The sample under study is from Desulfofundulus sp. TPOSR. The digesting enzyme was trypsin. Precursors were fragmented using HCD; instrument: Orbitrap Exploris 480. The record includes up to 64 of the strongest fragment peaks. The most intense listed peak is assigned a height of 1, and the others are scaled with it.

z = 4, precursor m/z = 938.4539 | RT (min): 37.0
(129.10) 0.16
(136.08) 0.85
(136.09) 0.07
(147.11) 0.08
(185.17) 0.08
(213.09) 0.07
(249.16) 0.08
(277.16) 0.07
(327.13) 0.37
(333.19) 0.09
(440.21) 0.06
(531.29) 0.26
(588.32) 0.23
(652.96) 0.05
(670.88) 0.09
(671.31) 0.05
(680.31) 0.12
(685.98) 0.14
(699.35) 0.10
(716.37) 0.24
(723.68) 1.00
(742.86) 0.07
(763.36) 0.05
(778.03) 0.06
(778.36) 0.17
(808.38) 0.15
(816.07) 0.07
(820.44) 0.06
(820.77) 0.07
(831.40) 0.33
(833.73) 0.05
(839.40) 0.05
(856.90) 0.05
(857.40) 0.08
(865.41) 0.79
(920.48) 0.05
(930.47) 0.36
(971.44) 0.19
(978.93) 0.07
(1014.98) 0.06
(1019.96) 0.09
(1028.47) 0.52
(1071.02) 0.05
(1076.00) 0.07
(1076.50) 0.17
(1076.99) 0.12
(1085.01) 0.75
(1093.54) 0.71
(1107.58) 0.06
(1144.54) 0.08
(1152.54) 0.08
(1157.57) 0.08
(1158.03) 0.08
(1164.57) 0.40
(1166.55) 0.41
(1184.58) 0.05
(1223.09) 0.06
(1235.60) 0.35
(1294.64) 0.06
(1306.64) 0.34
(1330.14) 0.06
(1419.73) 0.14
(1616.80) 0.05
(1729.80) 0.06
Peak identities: 147.11 is y1 +K, 333.19 is y2 +W, 531.29 is y4 +PT, 588.32 is y5 +G, 716.37 is y6 +Q, 831.40 is y7 +D, 930.47 is y8 +V, 1093.54 is y9 +Y, 1164.57 is y10 +A, 1235.60 is y11 +A, 1306.64 is y12 +A, 1419.73 is y13 +I, 742.86 is b14^2, 808.38 is b15^2 +M, 1729.80 is b16 +N, 865.41 is b16^2, 971.44 is b18^2 +PD, 1028.47 is b19^2 +N, 685.98 is b19^3, 1085.01 is b20^2 +L, 723.68 is b20^3, 1166.55 is b21^2 +Y, 778.03 is b21^3, 1223.09 is b22^2 +I, 839.40 is b23^3 +A, 129.10 is y1-H2O, 699.35 is y6-NH3, 1076.50 is y9-NH3, 856.90 is b16-NH3^2, 1019.96 is b19-NH3^2, 1076.00 is b20-H2O^2, 1158.03 is b21-NH3^2, 185.17 is a2, 213.09 is internal-PD, 249.16 is internal-LY-CO, 277.16 is internal-LY, 327.13 is internal-NPD, 440.21 is internal-PDNL, 136.08 is imm Y, 857.40 is b16-NH3^2 13C
Plausible peptides:
1. VIKSAAANAEHNYDMNPDNLYIAAAYVDQGPTWK (confidence 0.99)
Modified residues: none; Molecular formula: C167H248N44O53S; Calculated mass: 3749.7784 Da; Mass error: +2.2 ppm; Cleavages seen: 18 of 33; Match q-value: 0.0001; Observed mass: 3749.786 Da